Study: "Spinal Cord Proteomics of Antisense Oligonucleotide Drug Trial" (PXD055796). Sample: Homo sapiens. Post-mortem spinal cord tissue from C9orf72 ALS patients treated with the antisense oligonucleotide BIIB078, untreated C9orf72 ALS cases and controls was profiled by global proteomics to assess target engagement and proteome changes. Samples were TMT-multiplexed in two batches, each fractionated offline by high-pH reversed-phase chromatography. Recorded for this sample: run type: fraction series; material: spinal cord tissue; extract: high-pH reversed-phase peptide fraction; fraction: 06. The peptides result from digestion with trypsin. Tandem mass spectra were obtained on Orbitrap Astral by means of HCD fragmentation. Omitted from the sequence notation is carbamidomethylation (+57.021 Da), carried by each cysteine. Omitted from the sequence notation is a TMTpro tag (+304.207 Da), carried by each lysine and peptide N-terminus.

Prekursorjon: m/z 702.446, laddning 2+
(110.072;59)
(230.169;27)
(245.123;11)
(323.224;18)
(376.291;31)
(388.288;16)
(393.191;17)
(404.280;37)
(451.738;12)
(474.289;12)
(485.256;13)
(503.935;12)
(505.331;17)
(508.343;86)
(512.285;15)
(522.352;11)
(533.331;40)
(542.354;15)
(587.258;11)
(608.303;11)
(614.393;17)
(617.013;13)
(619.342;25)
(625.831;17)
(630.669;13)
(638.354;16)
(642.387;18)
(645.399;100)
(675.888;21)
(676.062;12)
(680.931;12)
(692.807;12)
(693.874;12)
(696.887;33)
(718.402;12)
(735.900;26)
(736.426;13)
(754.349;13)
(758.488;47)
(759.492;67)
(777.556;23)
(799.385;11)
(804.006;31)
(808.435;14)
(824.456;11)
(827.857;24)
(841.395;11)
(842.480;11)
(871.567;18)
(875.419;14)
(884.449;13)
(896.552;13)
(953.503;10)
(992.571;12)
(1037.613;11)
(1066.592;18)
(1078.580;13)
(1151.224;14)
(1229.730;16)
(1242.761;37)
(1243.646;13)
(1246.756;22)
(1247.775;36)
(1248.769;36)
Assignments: {"Imm-H": 110.072, "a1": 376.291, "b1": 404.280, "a2": 505.331, "y2": 508.343, "b2": 533.331, "y3": 645.399, "y4": 758.488, "b4": 759.492, "y5": 871.567, "b5": 896.552}
Shortlist: {"VELIHGK": 0.95}
Mods: only the fixed ones; Chemical formula: C52[13C]14H112N12[15N]4O16; Monoisotopic mass: 1402.8793 Da; From protein: Cytoskeleton-associated protein 5 (CKAP5, Q14008); Position in protein: 497-503; Taxon: Homo sapiens; Precursor neutral mass: 1402.877 Da; Residues whose order the peaks leave open: G6-K7